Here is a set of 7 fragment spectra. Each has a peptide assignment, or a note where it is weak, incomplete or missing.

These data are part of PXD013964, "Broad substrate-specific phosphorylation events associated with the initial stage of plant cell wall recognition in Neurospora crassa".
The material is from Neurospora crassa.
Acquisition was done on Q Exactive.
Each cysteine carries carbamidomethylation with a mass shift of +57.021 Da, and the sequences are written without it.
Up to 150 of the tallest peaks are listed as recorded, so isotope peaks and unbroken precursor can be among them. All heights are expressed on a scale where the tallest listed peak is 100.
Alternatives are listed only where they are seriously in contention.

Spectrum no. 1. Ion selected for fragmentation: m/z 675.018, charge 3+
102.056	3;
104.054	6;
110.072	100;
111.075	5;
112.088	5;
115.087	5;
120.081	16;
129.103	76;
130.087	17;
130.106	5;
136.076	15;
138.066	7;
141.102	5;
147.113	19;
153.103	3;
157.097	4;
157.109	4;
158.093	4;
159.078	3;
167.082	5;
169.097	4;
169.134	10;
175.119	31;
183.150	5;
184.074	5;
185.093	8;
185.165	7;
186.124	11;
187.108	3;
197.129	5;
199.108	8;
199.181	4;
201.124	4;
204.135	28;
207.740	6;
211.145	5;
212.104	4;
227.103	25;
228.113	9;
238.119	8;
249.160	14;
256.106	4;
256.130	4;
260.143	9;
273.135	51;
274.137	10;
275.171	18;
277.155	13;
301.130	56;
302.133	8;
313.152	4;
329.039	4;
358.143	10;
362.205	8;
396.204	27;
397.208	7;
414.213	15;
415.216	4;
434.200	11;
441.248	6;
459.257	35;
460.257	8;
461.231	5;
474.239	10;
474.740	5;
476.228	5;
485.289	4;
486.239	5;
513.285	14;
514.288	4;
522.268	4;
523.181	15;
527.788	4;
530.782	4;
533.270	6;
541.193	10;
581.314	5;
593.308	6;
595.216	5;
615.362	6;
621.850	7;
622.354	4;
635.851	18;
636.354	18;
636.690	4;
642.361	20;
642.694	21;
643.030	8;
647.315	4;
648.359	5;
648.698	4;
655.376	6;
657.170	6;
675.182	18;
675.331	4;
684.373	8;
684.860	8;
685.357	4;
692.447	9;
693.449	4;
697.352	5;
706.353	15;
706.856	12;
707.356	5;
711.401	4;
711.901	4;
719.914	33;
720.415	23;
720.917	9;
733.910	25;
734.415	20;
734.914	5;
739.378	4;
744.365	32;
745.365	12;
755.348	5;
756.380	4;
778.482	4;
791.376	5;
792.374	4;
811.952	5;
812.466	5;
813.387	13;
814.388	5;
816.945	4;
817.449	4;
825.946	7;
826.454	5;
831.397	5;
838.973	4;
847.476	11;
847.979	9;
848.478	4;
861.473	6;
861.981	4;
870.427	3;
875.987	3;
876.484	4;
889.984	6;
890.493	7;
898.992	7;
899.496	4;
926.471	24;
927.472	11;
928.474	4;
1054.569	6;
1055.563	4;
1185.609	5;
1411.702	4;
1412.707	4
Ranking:
1. RSYSVT[+79.9663]DRLPLPVPSAGK, probability 60%
2. RSYS[+79.9663]VTDRLPLPVPSAGK, probability 25%
3. RS[+79.9663]YSVTDRLPLPVPSAGK, probability 15%
Localization is not certain.
Peaks accounted for (best match): 129.103 y1-H2O | 459.257 y5 | 204.135 y2 | 733.910 b13-H3PO4++ | 642.694 p-H3PO4+++ M+1 | 642.361 p-H3PO4+++ | 734.415 b13-H3PO4++ M+1 | 147.113 y1 | 275.171 y3 | 635.851 b11-H3PO4++ | 636.354 b11-H3PO4++ M+1 | 130.087 y1-NH3 | 136.076 imm. Y | 186.124 y2-H2O | 474.239 b8-H3PO4++ | 643.030 p-H3PO4+++ M+2 | 460.257 y5 M+1 | 238.119 internal PSA-H2O | 362.205 y4 | 684.373 b12-H3PO4++ | 890.493 b17-H3PO4++ M+1 | 825.946 b15-H3PO4++ | 593.308 b5 | 889.984 b17-H3PO4++ | 655.376 y7 | 441.248 y5-H2O | 861.473 b16-H3PO4++ | 734.914 b13-H3PO4++ M+2 | 130.106 y1-H2O M+1 | 791.376 b7-H3PO4 | 112.088 imm. R-NH3 | 476.228 b4-H2O | 826.454 b15-H3PO4++ M+1 | 474.740 b8-H3PO4++ M+1 | 313.152 internal PSAG | 530.782 b9-H3PO4++ | 792.374 b7-H3PO4 M+1 | 861.981 b16-H3PO4++ M+1 | 256.130 internal PSA | 187.108 y2-NH3

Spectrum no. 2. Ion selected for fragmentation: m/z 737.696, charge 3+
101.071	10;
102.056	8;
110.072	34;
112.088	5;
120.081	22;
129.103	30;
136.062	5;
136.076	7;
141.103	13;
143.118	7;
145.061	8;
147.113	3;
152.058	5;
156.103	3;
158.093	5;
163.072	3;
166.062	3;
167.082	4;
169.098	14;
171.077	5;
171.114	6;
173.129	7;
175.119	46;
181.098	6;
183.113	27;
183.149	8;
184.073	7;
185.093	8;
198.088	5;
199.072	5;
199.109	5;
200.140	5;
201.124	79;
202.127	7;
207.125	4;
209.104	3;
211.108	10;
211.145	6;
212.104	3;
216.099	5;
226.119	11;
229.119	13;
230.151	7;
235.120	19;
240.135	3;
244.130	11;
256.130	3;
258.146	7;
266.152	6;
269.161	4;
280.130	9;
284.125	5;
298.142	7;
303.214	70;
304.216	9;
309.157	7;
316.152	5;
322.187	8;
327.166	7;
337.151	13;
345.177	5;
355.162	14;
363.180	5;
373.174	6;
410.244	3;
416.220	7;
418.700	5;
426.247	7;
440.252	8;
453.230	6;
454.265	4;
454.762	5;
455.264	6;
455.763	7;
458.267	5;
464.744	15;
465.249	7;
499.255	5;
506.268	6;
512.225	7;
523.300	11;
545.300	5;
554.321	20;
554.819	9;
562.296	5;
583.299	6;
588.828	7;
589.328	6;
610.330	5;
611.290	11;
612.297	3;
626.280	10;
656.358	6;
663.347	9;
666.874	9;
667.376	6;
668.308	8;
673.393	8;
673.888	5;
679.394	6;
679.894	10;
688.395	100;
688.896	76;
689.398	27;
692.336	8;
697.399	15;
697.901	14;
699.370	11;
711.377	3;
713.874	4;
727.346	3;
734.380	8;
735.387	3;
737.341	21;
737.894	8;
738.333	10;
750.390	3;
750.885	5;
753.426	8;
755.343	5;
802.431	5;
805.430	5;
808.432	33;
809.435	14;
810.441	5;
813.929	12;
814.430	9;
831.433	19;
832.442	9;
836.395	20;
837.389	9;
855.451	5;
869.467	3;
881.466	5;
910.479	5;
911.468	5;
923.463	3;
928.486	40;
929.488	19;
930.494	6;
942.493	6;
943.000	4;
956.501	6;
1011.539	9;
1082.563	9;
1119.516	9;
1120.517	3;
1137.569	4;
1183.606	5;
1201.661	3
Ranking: no confident match

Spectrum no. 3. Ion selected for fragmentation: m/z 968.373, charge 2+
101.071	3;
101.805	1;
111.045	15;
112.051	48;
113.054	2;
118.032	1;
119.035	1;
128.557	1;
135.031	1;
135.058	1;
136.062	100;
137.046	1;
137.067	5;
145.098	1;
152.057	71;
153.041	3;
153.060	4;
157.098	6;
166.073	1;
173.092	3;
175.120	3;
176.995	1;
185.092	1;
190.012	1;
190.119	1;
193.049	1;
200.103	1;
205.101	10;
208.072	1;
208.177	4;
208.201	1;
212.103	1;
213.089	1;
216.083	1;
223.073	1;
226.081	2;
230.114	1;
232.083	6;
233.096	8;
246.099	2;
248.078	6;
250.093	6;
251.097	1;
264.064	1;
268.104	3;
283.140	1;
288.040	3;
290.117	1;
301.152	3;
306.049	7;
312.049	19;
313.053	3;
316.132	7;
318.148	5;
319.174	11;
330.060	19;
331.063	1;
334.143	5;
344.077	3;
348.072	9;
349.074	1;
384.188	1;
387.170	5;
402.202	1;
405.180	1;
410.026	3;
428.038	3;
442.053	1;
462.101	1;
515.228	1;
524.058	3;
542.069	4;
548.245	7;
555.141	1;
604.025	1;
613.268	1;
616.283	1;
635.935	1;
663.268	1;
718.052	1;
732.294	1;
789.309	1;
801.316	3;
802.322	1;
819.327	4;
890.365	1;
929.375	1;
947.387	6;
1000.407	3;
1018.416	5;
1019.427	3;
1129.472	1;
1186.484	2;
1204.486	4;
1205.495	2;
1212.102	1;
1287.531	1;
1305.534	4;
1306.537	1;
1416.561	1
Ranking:
1. TMTAQTGEAGASS[+79.9663]DNDGSR, probability 70%
2. TMTAQTGEAGAS[+79.9663]SDNDGSR, probability 30%
Localization is not certain.
Peaks accounted for (best match): 319.174 y3 | 205.101 a2 | 233.096 b2 | 316.132 b3-H2O | 548.245 y5 | 947.387 y10-H3PO4 | 1018.416 y11-H3PO4 | 387.170 b4-H2O | 334.143 b3 | 1204.486 y13-H3PO4 | 819.327 y8-H3PO4 | 1305.534 y14-H3PO4 | 175.120 y1 | 101.071 imm. Q | 1019.427 y11-H3PO4 M+1 | 1205.495 y13-H3PO4 M+1 | 732.294 y7-H3PO4 | 515.228 b5-H2O | 890.365 y9-H3PO4 | 663.268 y6 | 1306.537 y14-H3PO4 M+1 | 616.283 b6-H2O | 405.180 b4

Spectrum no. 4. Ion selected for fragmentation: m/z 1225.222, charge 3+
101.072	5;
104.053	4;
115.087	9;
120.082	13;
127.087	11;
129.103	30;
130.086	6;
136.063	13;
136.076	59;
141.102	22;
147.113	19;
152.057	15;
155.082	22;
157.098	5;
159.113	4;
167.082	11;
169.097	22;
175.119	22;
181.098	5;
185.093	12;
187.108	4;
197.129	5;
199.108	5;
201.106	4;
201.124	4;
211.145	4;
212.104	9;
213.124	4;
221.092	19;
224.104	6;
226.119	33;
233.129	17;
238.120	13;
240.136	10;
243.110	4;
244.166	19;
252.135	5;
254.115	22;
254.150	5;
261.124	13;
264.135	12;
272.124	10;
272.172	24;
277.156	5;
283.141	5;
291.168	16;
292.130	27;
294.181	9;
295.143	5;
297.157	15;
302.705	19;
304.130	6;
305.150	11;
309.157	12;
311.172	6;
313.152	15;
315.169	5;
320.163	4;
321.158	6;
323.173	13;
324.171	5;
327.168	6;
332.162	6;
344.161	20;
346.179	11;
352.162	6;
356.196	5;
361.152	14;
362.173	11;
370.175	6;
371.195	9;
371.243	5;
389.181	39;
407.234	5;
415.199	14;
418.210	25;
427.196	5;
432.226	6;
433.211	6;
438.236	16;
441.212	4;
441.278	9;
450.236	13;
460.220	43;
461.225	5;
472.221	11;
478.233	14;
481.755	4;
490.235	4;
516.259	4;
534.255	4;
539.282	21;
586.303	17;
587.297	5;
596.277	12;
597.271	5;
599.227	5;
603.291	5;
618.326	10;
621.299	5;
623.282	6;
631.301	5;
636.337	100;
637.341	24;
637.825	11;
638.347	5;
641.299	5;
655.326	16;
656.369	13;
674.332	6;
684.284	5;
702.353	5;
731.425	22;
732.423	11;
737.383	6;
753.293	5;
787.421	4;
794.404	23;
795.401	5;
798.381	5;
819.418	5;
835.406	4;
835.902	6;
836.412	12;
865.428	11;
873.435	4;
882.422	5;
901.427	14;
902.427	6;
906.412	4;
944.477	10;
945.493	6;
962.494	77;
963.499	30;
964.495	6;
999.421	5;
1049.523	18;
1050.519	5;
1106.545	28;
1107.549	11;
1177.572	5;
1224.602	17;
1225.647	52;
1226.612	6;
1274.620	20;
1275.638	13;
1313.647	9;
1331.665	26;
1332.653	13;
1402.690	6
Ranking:
1. SVYGAYPGPPSPAS[+79.9663]PMPSSPYTAGPAGSPAGTPTFGSK, probability 30%
2. SVYGAYPGPPSPASPMPSS[+79.9663]PYTAGPAGSPAGTPTFGSK, probability 25%
3. SVYGAYPGPPS[+79.9663]PASPMPSSPYTAGPAGSPAGTPTFGSK, probability 20%
4. SVYGAYPGPPSPASPMPS[+79.9663]SPYTAGPAGSPAGTPTFGSK, probability 5%
Localization is not certain.
Peaks accounted for (best match): 636.337 y6 | 962.494 y10 | 136.076 imm. Y | 460.220 b5-H2O | 389.181 b4-H2O | 226.119 internal AGP | 129.103 y1-H2O | 963.499 y10 M+1 | 1106.545 y12 | 292.130 internal YGA | 1331.665 y15 | 637.341 y6 M+1 | 794.404 y8 | 169.097 b2-H2O | 155.082 internal PG | 254.115 internal PSS-H2O | 539.282 y5 | 344.161 internal PYT-H2O | 1274.620 y14 | 221.092 internal YG | 147.113 y1 | 1049.523 y11 | 233.129 internal YP-CO | 291.168 y3 | 438.236 y4 | 313.152 internal PAGS | 297.157 internal AGPA | 415.199 internal YPGP | 478.233 b5 | 1275.638 y14 M+1 | 1332.653 y15 M+1 | 450.236 a5 | 261.124 internal YP | 120.082 imm. F | 185.093 internal PS | 127.087 internal PG-CO | 865.428 y9 | 346.179 internal PTF | 167.082 internal PS-H2O | 1107.549 y12 M+1 | 637.825 y14++ | 362.173 internal PYT | 944.477 y10-H2O | 618.326 y6-H2O | 272.124 internal PSS | 737.383 y7 | 327.168 internal TAGP | 623.282 b6-H2O | 945.493 y10-H2O M+1 | 964.495 y10 M+2 | 433.211 internal PYTA | 332.162 b3-H2O | 130.086 y1-NH3 | 1402.690 y16 | 157.098 internal PS-CO | 461.225 b5-H2O M+1 | 638.347 y6 M+2 | 597.271 internal PMPSSP | 181.098 internal TP-H2O | 252.135 internal PGP | 795.401 y8 M+1 | 199.108 internal TP | 641.299 b6 | 283.141 internal GPAG | 1050.519 y11 M+1 | 882.422 y19++ | 1177.572 y13 | 490.235 internal PYTAG | 159.113 a2 | 187.108 b2 | 104.053 imm. M | 873.435 y19-H2O++ | 320.163 internal VYG | 481.755 y10++ | 516.259 y11-H2O++

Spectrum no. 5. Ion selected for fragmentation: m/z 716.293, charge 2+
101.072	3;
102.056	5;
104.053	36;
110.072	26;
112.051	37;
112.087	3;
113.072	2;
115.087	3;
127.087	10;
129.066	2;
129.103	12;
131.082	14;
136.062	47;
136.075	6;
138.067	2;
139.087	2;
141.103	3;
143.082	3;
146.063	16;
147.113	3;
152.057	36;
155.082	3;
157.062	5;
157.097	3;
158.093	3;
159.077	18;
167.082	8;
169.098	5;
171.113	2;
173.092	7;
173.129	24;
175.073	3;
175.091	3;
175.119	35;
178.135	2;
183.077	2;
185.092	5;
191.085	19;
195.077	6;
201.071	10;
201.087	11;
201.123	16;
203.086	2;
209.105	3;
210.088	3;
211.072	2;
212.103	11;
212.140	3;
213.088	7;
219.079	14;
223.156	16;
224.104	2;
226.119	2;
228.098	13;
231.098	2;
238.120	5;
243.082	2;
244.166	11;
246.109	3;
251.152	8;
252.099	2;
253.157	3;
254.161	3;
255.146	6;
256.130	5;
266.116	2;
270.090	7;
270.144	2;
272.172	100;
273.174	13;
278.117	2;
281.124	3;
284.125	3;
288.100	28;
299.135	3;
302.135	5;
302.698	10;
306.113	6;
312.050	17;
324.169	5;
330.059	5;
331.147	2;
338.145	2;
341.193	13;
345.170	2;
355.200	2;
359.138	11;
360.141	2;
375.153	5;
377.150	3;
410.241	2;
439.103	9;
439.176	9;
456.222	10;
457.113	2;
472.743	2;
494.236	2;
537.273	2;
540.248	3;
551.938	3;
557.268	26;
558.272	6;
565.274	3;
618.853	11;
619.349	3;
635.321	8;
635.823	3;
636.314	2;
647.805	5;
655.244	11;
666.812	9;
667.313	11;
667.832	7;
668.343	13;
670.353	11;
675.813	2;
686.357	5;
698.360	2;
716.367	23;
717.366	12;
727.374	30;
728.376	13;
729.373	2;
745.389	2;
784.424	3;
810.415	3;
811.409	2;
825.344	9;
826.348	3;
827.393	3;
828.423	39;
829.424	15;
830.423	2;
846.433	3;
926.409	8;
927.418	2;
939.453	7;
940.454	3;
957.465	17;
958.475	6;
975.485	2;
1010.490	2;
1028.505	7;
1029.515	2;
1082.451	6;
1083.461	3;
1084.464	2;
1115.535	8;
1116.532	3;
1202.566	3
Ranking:
1. MSSAETGITDS[+79.9663]PR, probability 99%
Peaks accounted for: 272.172 y2 | 828.423 y8-H3PO4 | 104.053 imm. M | 175.119 y1 | 727.374 y7-H3PO4 | 288.100 b3-H2O | 557.268 y5-H3PO4 | 191.085 a2 | 159.077 internal SA | 957.465 y9-H3PO4 | 829.424 y8-H3PO4 M+1 | 219.079 b2 | 131.082 internal SA-CO | 228.098 internal SSA-H2O | 728.376 y7-H3PO4 M+1 | 273.174 y2 M+1 | 341.193 y3-H3PO4 | 655.244 y5 | 667.313 p-H3PO4++ | 670.353 y6-H3PO4 | 201.087 internal AE | 359.138 b4-H2O | 201.071 b2-H2O | 456.222 y4-H3PO4 | 825.344 y7 | 439.176 y3 | 926.409 y8 | 1115.535 y11-H3PO4 | 1028.505 y10-H3PO4 | 173.092 internal AE-CO | 213.088 internal ET-H2O | 255.146 y2-NH3 | 558.272 y5-H3PO4 M+1 | 306.113 b3 | 958.475 y9-H3PO4 M+1 | 375.153 internal SSAE | 102.056 imm. E | 302.135 internal AET | 157.062 internal SS-H2O | 1202.566 y12-H3PO4 | 112.087 imm. R-NH3 | 826.348 y7 M+1 | 284.125 internal AET-H2O | 1116.532 y11-H3PO4 M+1 | 158.093 y1-NH3 | 254.161 y2-H2O | 246.109 internal SSA | 175.073 internal SS | 377.150 b4 | 278.117 a3 | 231.098 internal ET | 927.418 y8 M+1 | 171.113 internal GI | 1029.515 y10-H3PO4 M+1 | 830.423 y8-H3PO4 M+2 | 183.077 internal AE-H2O | 729.373 y7-H3PO4 M+2 | 360.141 b4-H2O M+1

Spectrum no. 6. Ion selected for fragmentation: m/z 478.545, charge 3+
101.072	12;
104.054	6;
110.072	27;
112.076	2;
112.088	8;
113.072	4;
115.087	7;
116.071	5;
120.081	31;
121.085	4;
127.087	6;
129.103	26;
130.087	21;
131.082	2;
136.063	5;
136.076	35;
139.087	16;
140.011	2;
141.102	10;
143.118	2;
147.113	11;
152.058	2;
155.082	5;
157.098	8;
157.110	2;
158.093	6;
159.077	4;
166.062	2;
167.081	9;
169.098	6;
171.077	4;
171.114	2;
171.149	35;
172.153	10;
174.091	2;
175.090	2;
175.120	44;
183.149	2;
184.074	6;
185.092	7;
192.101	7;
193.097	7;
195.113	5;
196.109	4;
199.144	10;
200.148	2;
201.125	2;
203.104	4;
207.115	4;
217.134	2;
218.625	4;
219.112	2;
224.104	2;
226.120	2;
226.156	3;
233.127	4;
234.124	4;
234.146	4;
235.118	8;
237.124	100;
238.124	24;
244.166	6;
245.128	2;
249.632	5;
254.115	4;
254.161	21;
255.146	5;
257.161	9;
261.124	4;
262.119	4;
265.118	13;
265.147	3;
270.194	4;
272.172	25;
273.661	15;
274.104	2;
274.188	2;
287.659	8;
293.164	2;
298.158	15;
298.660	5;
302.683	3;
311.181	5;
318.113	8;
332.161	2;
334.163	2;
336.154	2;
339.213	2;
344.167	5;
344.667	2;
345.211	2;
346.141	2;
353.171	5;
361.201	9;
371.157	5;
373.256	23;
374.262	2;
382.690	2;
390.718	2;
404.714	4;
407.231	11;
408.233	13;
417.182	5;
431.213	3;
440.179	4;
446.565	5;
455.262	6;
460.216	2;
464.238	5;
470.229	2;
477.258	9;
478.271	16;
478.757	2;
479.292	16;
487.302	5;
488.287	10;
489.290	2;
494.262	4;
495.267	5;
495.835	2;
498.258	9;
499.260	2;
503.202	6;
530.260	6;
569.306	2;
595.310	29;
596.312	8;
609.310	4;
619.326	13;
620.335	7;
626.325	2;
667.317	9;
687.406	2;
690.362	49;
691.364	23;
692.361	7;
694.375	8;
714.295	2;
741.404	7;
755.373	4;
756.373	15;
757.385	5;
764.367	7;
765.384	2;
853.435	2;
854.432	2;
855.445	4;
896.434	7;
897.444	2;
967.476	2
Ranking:
1. TTS[+79.9663]PASDVPHWR, probability 70%
2. TT[+79.9663]SPASDVPHWR, probability 15%
3. T[+79.9663]TSPASDVPHWR, probability 10%
Localization is not certain.
Peaks accounted for (best match): 175.120 y1 | 595.310 y4 | 110.072 imm. H | 298.158 y4++ | 498.258 y3 | 361.201 y2 | 596.312 y4 M+1 | 694.375 y5 | 112.088 imm. R-NH3 | 896.434 y7 | 185.092 b2-H2O | 158.093 y1-NH3 | 249.632 y3++ | 344.167 y2-NH3 | 298.660 y4++ M+1 | 203.104 b2 | 499.260 y3 M+1 | 897.444 y7 M+1 | 967.476 y8 | 157.110 y1-H2O

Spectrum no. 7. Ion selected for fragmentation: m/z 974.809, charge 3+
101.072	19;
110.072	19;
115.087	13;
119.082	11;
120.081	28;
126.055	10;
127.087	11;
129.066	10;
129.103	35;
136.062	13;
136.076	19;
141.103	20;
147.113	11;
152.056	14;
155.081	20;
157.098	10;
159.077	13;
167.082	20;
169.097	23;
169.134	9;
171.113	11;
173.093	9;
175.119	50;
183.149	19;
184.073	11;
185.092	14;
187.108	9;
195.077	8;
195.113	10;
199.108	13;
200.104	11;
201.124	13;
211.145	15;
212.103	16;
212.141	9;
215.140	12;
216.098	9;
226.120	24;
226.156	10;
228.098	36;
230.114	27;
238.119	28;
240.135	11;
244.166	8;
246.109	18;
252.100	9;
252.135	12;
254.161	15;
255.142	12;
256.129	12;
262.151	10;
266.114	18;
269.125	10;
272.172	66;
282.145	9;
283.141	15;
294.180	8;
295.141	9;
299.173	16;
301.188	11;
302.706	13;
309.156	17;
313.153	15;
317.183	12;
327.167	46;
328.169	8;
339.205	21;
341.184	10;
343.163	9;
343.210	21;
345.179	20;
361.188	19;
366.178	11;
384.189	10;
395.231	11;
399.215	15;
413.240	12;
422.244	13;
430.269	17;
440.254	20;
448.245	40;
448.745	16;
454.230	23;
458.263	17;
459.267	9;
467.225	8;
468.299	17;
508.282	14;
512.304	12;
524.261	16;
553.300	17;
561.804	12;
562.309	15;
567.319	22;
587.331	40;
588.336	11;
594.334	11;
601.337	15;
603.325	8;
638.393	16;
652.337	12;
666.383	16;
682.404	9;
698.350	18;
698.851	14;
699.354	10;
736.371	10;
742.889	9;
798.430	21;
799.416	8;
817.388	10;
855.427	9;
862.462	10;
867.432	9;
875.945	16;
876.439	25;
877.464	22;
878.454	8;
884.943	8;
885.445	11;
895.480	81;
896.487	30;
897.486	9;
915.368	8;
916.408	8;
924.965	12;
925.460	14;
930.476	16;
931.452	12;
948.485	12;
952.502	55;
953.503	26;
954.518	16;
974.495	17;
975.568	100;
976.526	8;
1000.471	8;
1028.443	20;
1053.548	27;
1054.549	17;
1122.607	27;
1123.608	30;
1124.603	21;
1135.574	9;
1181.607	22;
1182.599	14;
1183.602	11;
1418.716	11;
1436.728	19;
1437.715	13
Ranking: unidentified